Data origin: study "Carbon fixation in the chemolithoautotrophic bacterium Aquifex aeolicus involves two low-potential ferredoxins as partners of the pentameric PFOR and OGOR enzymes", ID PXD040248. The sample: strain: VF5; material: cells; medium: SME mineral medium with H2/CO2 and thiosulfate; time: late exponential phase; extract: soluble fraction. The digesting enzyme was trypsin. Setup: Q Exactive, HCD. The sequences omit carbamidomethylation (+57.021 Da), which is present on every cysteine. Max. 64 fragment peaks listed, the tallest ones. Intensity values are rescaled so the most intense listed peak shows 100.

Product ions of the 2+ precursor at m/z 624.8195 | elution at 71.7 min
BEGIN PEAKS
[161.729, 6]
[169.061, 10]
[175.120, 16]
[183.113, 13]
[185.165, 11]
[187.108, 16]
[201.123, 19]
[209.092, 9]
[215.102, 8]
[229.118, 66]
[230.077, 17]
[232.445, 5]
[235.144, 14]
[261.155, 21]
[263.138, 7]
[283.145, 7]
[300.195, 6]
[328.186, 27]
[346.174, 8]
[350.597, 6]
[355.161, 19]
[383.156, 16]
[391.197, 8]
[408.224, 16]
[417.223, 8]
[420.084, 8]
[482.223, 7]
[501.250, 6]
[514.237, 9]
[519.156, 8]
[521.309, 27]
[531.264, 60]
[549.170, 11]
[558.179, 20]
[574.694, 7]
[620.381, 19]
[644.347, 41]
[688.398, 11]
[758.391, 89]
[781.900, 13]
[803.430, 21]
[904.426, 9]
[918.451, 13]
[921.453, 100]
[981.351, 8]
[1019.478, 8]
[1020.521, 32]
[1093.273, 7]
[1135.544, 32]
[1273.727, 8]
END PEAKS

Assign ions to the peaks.
175.120 (y(1)+ +R) | 417.223 (y(4)+ +NGA) | 531.264 (y(5)+ +N) | 644.347 (y(6)+ +I) | 758.391 (y(7)+ +N) | 921.453 (y(8)+ +Y) | 1020.521 (y(9)+ +V) | 1135.544 (y(10)+ +D) | 229.118 (b(2)+ +ID) | 328.186 (b(3)+ +V) | 514.237 (y(5)-NH3+) | 904.426 (y(8)-NH3+) | 201.123 (a(2)+) | 300.195 (a(3)+) | 187.108 (int(DV-CO)) | 215.102 (int(DV)) | 235.144 (int(VY-CO)) | 263.138 (int(VY)) | 391.197 (int(YNI))

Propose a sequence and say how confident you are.
IDVYNINNGAR
Probability correct: 99%
Runners-up: none

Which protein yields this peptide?
Aspartate 1-decarboxylase (panD, O66773), residues 44 to 54.

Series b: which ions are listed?
b2 and b3.

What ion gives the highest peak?
That peak, m/z 921.453, is y(8)+: the last 8 residues (YNINNGAR), charge 1+.